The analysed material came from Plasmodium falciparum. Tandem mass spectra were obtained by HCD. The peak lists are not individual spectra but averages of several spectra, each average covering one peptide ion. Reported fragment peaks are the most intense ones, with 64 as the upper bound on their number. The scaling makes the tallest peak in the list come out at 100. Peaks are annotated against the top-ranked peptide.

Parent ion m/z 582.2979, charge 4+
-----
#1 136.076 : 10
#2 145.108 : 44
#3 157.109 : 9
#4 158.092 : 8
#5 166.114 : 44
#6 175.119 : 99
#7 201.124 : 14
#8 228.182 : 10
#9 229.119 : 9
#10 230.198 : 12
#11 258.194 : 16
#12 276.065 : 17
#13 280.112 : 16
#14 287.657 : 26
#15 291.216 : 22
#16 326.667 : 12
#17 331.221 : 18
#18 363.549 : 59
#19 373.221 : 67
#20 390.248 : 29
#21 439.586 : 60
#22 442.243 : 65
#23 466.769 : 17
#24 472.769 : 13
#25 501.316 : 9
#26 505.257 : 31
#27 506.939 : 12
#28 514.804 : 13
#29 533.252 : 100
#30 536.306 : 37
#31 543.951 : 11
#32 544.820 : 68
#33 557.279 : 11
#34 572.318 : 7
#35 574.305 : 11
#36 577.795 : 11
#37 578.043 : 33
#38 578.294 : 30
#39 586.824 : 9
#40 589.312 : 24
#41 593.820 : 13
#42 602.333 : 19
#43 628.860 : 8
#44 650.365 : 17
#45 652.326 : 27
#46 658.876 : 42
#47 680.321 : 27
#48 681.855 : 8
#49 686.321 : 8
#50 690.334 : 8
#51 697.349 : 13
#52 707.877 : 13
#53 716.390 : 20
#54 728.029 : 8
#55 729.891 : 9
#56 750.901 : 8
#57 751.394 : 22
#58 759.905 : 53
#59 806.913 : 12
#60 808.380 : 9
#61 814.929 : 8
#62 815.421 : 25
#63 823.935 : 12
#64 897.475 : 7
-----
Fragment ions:
ion	m/z
y1	175.119
y2	331.221
y2^2+	166.114
y4	574.305
y4^2+	287.657
y7^2+	544.820
y7^3+	363.549
y8^2+	602.333
y9^2+	658.876
y9^3+	439.586
y10^2+	716.390
y11^2+	759.905
y11^3+	506.939
y12^2+	823.935
y13^2+	897.475
y15^3+	690.334
b1	258.194
b2	373.221
b3	533.252
b4	680.321
b5	808.380
y1-H2O	157.109
y1-NH3	158.092
y4-NH3	557.279
y5-NH3	686.321
y7-NH3^2+	536.306
y8-NH3^2+	593.820
y9-NH3^2+	650.365
y10-NH3^2+	707.877
y11-H2O^2+	750.901
y11-NH3^2+	751.394
y12-H2O^2+	814.929
y12-NH3^2+	815.421
a1	230.198
a3	505.257
a4	652.326
parent-H2O^4+	577.795
parent-NH3^4+	578.043
int(DI-CO)	201.124
int(DI)	229.119
int(DC(cam))	276.065
int(IDK(itraq4))	501.316
intact tag	145.108
parent-NH3^4+ 13C	578.294
Best hit: (itraq4)-IDC(cam)FQSDIDK(itraq4)LENERR
Conf.: very strong, 99%
Not ruled out: none close
Modified residues: an iTRAQ 4-plex tag on the N-terminus, carbamidomethylation on C3 and an iTRAQ 4-plex tag on K10
Matched intensity: 79%
Cleavages seen: 12 of 15
Residues the ladder does not order: K10-E12, N13-E14